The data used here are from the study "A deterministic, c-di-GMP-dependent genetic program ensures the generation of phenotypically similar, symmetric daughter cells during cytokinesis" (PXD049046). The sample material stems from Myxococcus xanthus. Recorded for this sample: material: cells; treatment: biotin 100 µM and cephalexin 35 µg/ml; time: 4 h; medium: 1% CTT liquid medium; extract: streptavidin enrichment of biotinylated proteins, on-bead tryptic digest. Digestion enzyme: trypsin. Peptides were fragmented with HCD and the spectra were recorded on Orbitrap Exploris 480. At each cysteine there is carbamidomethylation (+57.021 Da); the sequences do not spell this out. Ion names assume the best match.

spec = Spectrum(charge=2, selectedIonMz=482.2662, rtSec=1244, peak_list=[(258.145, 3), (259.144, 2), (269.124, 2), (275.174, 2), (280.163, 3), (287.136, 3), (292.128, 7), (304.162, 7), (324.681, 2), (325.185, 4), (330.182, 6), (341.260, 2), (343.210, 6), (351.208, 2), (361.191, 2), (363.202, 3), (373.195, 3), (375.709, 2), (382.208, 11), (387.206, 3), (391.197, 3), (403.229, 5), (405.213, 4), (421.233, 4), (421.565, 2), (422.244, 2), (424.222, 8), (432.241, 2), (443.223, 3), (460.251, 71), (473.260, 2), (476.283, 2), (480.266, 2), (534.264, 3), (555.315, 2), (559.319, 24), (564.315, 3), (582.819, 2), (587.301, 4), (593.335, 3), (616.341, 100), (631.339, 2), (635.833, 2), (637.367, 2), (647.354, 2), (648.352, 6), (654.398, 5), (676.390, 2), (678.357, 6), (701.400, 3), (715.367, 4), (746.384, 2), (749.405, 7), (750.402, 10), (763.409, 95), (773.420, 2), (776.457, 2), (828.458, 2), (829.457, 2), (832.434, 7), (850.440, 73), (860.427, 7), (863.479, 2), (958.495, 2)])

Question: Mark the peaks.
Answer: 280.163 = y5^2, 287.136 = y2-17, 292.128 = int. SFG, 304.162 = y2, 330.182 = b3-18, 382.208 = y7^2, 387.206 = b4-18, 391.197 = int. SFGV, 403.229 = y3, 405.213 = b4, 443.223 = y4-17, 460.251 = y4, 473.260 = p-18^2, 559.319 = y5, 616.341 = y6, 746.384 = y7-17, 763.409 = y7, 832.434 = y8-18, 850.440 = y8

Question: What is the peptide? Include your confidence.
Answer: {"LSFGVGVER": "almost certain"}

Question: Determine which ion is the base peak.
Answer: Peak m/z 616.341 -> y6: the last 6 residues (GVGVER), charge 1+.